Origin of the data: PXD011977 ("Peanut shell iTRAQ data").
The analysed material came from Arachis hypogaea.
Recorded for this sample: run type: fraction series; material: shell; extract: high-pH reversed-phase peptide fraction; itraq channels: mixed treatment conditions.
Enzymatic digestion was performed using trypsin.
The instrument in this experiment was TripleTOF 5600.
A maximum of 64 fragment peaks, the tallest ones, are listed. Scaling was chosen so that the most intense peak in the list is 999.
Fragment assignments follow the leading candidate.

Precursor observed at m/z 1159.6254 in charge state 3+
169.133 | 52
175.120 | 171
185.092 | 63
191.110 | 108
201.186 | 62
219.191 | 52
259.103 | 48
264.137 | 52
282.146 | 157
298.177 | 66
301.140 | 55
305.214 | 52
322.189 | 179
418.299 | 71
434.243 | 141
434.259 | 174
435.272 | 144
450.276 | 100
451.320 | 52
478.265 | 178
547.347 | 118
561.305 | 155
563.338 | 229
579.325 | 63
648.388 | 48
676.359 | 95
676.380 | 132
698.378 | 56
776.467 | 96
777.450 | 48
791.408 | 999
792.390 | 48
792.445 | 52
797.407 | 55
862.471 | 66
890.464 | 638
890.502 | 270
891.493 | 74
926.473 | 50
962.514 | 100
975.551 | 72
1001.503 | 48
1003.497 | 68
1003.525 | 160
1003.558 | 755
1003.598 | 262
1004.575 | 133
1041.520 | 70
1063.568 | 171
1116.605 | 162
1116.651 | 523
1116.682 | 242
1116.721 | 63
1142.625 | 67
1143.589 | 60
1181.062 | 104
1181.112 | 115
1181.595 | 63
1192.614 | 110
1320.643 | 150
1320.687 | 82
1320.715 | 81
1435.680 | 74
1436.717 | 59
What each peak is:
y(1): 175.120
internal-PS: 185.092
internal-PPS-H2O: 264.137
internal-PPS: 282.146
internal-PVT: 298.177
whole tag: 305.214
y(2): 322.189
b(1): 434.259
y(3): 435.272
internal-PPSPV: 478.265
b(2): 547.347
y(4): 563.338
a(3): 648.388
b(3): 676.380
b(4): 791.408
b(5): 890.464
y(7): 962.514
b(6): 1003.558
y(8): 1063.568
b(7): 1116.651
y(20)^2+: 1181.062
y(9): 1192.614
y(10): 1320.687
y(11): 1435.680
First choice: [iTRAQ8plex]-ELEDVIIPPSPVTFAEDQETWNVQLFR (99%)
Molecular formula: C152[13C]7H242N37[15N]O49 | Intensity explained: 59% | Cleavages seen: 16 of 26 | Observed mass: 3475.854 Da